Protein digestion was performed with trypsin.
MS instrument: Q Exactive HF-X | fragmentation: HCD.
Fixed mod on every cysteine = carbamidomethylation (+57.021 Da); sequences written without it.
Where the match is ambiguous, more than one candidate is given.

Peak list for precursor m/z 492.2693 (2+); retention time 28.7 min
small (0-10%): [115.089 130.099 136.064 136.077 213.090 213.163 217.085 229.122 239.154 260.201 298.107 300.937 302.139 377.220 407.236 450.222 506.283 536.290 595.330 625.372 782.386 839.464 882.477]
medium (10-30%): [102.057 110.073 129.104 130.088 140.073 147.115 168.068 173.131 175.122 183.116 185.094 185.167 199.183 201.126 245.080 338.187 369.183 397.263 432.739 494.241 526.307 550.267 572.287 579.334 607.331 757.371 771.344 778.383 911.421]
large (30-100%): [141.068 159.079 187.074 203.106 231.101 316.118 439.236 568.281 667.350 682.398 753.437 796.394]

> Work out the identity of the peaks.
{"y1 +K": 147.115, "y2 +I": 260.201, "y3 +H": 397.263, "y4 +E": 526.307, "y5 +V": 625.372, "y6 +G": 682.398, "y7 +A": 753.437, "y7++": 377.220, "y8 +E": 882.477, "b2 +TE": 231.101, "b3 +A": 302.139, "y1-H2O": 129.104, "y1-NH3": 130.088, "y8-H2O++": 432.739, "b2-H2O": 213.090, "a2": 203.106, "Imm-E": 102.057, "Imm-H": 110.073}

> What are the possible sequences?
TEAGVEHIK
Probability correct: 99%

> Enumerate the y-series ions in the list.
y1, y2, y3, y4, y5, y6, y7 and y8.